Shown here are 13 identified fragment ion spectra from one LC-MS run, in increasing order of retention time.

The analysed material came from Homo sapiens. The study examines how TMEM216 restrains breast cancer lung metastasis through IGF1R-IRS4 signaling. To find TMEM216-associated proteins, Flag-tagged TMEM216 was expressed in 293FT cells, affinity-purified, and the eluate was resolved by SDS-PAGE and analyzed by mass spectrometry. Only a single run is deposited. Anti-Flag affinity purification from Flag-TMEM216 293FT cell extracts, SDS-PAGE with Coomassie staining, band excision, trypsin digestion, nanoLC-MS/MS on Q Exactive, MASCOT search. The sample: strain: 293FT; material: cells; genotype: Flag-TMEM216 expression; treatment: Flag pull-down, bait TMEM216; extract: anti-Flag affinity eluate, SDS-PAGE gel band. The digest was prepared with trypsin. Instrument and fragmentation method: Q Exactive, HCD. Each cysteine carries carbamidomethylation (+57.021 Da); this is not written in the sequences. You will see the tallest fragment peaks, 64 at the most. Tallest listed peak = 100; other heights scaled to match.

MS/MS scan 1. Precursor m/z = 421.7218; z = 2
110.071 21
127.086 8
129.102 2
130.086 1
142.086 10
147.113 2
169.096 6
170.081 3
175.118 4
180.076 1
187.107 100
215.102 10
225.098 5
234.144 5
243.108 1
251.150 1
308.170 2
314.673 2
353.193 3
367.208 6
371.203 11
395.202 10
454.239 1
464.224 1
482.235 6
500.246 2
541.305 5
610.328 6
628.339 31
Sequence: DVSGLHSK (99%)
Annotation:
110.071 → immonium H
129.102 → y1-H2O
130.086 → y1-NH3
147.113 → y1
187.107 → a2
215.102 → b2
225.098 → int HS
234.144 → y2
251.150 → int LH
308.170 → int GLH
314.673 → y6²⁺
353.193 → y3-H2O
371.203 → y3
395.202 → int SGLH
541.305 → y5
610.328 → y6-H2O
628.339 → y6

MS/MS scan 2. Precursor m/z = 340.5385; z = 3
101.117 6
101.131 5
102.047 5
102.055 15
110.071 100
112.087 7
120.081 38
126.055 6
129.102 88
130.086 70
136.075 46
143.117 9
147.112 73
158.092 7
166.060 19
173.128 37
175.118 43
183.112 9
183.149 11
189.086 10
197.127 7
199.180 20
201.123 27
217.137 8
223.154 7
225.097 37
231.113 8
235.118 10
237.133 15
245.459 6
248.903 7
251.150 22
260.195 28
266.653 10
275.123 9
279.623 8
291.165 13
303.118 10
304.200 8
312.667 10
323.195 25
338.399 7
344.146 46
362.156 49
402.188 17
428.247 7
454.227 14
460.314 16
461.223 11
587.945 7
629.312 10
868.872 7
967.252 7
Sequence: SHHVVSLLK (99%)
Annotation:
110.071 → immonium H
129.102 → y1-H2O
130.086 → y1-NH3
147.112 → y1
173.128 → int SL-CO
183.112 → int SL-H2O
201.123 → int SL
225.097 → b2
231.113 → b4²⁺
237.133 → int HV
260.195 → y2
275.123 → int HH
344.146 → b3-H2O
362.156 → b3
428.247 → b8-H2O²⁺
460.314 → y4
461.223 → b4
629.312 → b6-H2O

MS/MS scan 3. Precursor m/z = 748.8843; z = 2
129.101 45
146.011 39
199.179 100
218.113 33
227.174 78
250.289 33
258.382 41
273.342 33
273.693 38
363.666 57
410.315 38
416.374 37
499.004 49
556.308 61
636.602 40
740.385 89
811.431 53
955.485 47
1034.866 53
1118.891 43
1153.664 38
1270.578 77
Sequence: ILGEESGAPSPSPQK (90%)
Annotation:
129.101 → y1-H2O
199.179 → a2
227.174 → b2
556.308 → y5
740.385 → y7
811.431 → y8
955.485 → y10
1270.578 → y13

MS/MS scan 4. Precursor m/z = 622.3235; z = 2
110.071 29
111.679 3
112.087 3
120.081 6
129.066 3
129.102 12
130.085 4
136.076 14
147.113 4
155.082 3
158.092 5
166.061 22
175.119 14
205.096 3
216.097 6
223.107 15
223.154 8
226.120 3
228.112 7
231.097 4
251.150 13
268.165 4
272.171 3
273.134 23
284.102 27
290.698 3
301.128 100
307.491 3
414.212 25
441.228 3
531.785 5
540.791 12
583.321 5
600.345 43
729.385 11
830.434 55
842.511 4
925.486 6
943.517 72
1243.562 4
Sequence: YHLTEPGLASR (99%)
Annotation:
110.071 → immonium H
112.087 → immonium R-NH3
136.076 → immonium Y
155.082 → int PG
158.092 → y1-NH3
175.119 → y1
223.154 → int HL-CO
231.097 → int TE
251.150 → int HL
268.165 → int PGL
273.134 → a2
301.128 → b2
414.212 → b3
531.785 → y10-H2O²⁺
540.791 → y10²⁺
583.321 → y6-NH3
600.345 → y6
729.385 → y7
830.434 → y8
943.517 → y9

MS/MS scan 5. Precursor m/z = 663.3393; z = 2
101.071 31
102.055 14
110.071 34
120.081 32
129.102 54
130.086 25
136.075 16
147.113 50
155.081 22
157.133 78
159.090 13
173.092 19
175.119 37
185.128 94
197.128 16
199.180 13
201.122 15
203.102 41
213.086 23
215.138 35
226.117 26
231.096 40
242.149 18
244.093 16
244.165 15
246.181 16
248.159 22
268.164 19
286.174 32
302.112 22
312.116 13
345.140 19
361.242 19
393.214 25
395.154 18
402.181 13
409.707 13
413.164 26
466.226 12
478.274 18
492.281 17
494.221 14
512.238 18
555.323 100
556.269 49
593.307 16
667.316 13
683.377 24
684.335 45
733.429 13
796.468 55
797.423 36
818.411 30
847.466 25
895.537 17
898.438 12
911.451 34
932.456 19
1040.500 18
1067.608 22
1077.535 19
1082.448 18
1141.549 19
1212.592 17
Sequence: LATENLQYM(+15.99)VK (99%)
Annotation:
101.071 → immonium Q
102.055 → immonium E
129.102 → y1-H2O
130.086 → y1-NH3
136.075 → immonium Y
147.113 → y1
157.133 → a2
185.128 → b2
246.181 → y2
268.164 → b3-H2O
286.174 → b3
345.140 → int TEN
393.214 → y3
492.281 → y4-CH4SO
512.238 → b5-NH3
556.269 → y4
667.316 → y5-NH3
684.335 → y5
797.423 → y6
847.466 → y7-CH4SO
911.451 → y7
1040.500 → y8
1141.549 → y9
1212.592 → y10

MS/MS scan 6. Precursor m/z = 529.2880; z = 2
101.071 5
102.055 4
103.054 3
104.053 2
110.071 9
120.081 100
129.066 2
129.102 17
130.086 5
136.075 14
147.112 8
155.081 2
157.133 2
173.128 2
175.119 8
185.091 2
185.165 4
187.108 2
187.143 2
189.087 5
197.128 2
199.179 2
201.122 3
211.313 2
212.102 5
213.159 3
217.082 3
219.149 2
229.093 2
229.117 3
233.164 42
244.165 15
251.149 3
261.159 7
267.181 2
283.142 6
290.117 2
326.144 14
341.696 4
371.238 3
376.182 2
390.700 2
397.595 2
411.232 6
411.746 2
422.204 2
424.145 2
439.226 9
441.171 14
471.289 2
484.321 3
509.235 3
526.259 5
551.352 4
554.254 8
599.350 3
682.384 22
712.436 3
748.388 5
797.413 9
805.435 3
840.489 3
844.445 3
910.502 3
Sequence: FLDPNNIPK (99%)
Annotation:
120.081 → immonium F
129.102 → y1-H2O
130.086 → y1-NH3
147.112 → y1
201.122 → int LD-CO
212.102 → int PN
229.093 → int NN
229.117 → int LD
233.164 → a2
244.165 → y2
261.159 → b2
326.144 → int PNN
341.696 → y6²⁺
376.182 → b3
390.700 → y7-NH3²⁺
439.226 → int PNNI
441.171 → int DPNN
471.289 → y4
682.384 → y6
797.413 → y7
910.502 → y8

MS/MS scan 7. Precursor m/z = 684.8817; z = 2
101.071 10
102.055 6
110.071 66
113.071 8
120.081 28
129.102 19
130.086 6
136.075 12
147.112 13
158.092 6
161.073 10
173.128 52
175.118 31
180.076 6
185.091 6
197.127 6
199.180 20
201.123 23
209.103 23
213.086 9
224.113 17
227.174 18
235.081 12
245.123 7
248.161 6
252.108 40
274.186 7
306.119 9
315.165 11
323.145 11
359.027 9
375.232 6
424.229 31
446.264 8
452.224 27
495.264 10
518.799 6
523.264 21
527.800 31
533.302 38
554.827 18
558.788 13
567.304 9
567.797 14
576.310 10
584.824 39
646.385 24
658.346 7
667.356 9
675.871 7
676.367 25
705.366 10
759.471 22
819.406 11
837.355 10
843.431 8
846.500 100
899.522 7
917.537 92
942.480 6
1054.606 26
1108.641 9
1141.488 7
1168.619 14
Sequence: SINHASLISALSR (99%)
Annotation:
110.071 → immonium H
158.092 → y1-NH3
173.128 → a2
175.118 → y1
199.180 → int LI-CO
201.123 → b2
209.103 → int HA
224.113 → int NH-CO
227.174 → int LI
245.123 → y2-NH3
252.108 → int NH
315.165 → b3
323.145 → int NHA
375.232 → y3
424.229 → a4
452.224 → b4
495.264 → a5
518.799 → y10-H2O²⁺
523.264 → b5
527.800 → y10²⁺
533.302 → y5
576.310 → y11-NH3²⁺
584.824 → y11²⁺
646.385 → y6
675.871 → p-H2O²⁺
676.367 → p-NH3²⁺
705.366 → b7-H2O
759.471 → y7
846.500 → y8
899.522 → y9-H2O
917.537 → y9
1054.606 → y10

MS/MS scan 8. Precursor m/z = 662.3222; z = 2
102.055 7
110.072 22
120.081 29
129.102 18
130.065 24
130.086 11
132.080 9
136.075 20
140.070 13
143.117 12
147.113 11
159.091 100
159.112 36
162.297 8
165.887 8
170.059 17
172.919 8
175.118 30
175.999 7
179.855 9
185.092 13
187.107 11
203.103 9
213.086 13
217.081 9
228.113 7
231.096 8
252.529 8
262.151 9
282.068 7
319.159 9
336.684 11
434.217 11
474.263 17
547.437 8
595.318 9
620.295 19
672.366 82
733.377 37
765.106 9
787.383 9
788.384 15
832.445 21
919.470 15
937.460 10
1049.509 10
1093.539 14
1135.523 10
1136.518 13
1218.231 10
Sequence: ETSSSVLWQMR (99%)
Annotation:
102.055 → a1
159.091 → immonium W
175.118 → y1
203.103 → a2
213.086 → b2-H2O
231.096 → b2
434.217 → y3
620.295 → y4
733.377 → y5
832.445 → y6
919.470 → y7
1093.539 → y9

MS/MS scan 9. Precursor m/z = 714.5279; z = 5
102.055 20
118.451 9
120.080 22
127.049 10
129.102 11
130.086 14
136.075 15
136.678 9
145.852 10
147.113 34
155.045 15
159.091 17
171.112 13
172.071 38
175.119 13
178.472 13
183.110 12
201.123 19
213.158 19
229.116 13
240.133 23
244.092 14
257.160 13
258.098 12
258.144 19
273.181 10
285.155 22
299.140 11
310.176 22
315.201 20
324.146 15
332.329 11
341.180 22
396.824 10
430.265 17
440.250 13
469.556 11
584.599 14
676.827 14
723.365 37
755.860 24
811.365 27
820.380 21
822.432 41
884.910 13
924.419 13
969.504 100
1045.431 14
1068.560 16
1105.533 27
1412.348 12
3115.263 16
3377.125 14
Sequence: GNILDMVLREDGEDENEEGTASEHGGQNKEPAK (90%)
Annotation:
102.055 → immonium E
129.102 → y1-H2O
130.086 → y1-NH3
147.113 → y1
155.045 → b2-NH3
172.071 → b2
201.123 → y2-NH3
257.160 → a3
285.155 → b3
315.201 → y3
676.827 → y13²⁺
755.860 → y15²⁺
820.380 → y16²⁺
884.910 → y17²⁺
Another precursor seems to contribute: LGSTVFVANLDYK (2+, m/z 713.88): b2 171.112, b3 258.144, y2 310.176, y6 723.365, y7 822.432, y8 969.504

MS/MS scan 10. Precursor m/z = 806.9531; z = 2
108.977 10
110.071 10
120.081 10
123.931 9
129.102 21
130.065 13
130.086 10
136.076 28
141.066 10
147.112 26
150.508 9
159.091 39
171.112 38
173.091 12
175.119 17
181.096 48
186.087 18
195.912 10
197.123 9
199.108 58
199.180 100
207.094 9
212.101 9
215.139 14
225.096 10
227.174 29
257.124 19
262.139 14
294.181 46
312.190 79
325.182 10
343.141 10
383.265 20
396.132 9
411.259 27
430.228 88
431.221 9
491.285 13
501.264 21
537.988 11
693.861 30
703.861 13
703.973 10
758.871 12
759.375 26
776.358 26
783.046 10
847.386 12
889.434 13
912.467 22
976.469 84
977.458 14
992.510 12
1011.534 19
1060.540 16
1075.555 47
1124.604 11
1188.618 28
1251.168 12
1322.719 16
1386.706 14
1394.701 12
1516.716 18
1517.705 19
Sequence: LIPTLVSIM(+15.99)QAPADK (99%)
Annotation:
129.102 → y1-H2O
130.086 → y1-NH3
147.112 → y1
199.180 → a2
227.174 → b2
262.139 → y2
294.181 → int IPT-H2O
312.190 → int IPT
411.259 → int PTLV
430.228 → y4
501.264 → y5
693.861 → y13²⁺
776.358 → y7
889.434 → y8
976.469 → y9
1075.555 → y10
1188.618 → y11
1322.719 → y13-CH4SO
1386.706 → y13

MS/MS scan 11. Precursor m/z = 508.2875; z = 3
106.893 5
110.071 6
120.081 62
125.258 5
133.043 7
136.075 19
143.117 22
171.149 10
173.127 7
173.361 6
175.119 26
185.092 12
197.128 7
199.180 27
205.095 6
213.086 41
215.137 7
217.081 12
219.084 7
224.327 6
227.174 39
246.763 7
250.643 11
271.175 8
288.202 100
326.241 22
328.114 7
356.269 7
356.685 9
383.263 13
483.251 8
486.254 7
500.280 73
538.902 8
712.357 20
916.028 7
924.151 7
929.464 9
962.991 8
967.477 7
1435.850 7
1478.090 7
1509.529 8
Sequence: LLVVGITDPDPDIR (90%)
Annotation:
175.119 → y1
185.092 → int DP-CO
197.128 → int IT-H2O
199.180 → a2
213.086 → int DP
215.137 → int IT
217.081 → int TD
227.174 → b2
250.643 → y4²⁺
271.175 → y2-NH3
288.202 → y2
326.241 → b3
328.114 → int DPD
356.685 → y6²⁺
483.251 → y4-NH3
500.280 → y4
712.357 → y6

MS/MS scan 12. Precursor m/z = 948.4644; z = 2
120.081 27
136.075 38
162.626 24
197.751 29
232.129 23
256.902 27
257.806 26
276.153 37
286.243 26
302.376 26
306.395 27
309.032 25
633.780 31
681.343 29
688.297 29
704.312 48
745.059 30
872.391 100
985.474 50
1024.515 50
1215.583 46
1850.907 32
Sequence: GLMELHMVLPAPDTDEK (90%)
Annotation:
276.153 → y2
681.343 → b6
704.312 → y6
872.391 → y8
985.474 → y9
1024.515 → b9
1215.583 → y11

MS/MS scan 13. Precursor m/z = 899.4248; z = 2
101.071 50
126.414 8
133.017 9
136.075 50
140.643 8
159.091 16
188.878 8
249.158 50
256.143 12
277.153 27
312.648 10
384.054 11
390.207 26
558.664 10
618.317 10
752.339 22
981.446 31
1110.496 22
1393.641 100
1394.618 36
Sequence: YIQPWESEFIDSQR (90%)
Annotation:
101.071 → immonium Q
136.075 → immonium Y
159.091 → immonium W
249.158 → a2
277.153 → b2
390.207 → y3
618.317 → y5
752.339 → y12-H2O²⁺
981.446 → y8
1110.496 → y9
1393.641 → y11